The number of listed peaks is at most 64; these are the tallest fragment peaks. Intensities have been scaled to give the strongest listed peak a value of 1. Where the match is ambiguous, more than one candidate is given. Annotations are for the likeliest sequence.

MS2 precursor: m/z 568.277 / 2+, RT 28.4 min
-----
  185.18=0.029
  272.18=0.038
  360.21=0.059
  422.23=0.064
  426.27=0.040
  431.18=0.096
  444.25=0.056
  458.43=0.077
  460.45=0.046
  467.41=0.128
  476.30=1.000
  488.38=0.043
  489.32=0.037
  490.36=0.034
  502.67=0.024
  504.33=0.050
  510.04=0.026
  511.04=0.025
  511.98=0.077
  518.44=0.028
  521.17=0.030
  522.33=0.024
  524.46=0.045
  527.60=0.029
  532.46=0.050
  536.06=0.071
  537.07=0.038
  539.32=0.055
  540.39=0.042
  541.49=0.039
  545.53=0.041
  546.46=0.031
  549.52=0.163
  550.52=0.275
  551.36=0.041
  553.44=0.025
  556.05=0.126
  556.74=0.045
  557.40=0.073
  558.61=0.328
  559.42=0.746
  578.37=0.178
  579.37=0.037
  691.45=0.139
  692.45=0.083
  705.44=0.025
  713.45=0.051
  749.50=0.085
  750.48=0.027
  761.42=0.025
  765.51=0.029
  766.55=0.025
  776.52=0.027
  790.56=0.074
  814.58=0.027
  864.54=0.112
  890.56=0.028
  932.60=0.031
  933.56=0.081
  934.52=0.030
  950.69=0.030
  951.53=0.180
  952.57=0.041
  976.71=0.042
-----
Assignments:
185.18	b2
272.18	b3
360.21	y3
426.27	b5-H2O
431.18	y4
444.25	b5
467.41	y9-H2O^2
476.30	y9^2
559.42	p-H2O^2
578.37	y5
579.37	y5+i
692.45	y6
705.44	b7
749.50	y7
750.48	y7+i
776.52	b8
864.54	y8
890.56	b9
933.56	y9-H2O or a10
951.53	y9
952.57	y9+i
Assignment: LASN[Deamidated]GNFANAR
ID confidence: 98%
Mods: deamidation on N4 | Theoretical neutral mass: 1134.5418 Da | Explained intensity: 54% | Bonds covered: 8 of 10 | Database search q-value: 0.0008 | From protein: ATPase family associated with various cellular activities (AAA) (SAMN02745229_02785, A0A1M5ZXI2) | Taxon: Butyrivibrio fibrisolvens | Neutral mass: 1134.539 Da

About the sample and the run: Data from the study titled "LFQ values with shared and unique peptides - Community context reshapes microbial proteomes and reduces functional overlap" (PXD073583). The protease here was trypsin. The technique used to fragment the peptides was CID. The fragment scans are low resolution (about ±0.5 m/z).